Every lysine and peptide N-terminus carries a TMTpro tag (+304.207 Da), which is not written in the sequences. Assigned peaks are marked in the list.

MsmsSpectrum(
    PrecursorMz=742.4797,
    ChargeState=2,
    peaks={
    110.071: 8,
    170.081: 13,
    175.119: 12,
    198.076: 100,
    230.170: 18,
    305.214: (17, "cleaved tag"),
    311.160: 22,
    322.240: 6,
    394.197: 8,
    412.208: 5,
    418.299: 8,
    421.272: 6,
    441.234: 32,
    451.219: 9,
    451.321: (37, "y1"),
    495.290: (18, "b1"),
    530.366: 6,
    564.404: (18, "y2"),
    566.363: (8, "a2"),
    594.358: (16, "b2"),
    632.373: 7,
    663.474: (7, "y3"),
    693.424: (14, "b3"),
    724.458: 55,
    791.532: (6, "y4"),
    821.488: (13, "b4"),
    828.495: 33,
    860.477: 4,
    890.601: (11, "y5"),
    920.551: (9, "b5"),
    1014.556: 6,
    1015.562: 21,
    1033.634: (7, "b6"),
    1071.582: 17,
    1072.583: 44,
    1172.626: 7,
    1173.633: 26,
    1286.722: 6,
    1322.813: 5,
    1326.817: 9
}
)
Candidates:
* W[Trp->Kynurenin]VVQVLK | fairly high, 90%
Calculated monoisotopic mass: 1482.9419 Da
Precursor mass error: +2.0 ppm
Matched intensity: 27%
From protein: Flavin-containing monooxygenase 1 (Fmo1, P50285)
Organism: Mus musculus

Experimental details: The origin of the sample is Mus musculus. Recorded for this sample: strain: C57BL/6J; genotype: wild type; mixed in run: ages 6, 15, 24 and 30 months. The proteins had been digested by trypsin. Instrument for these spectra: Orbitrap Fusion Lumos.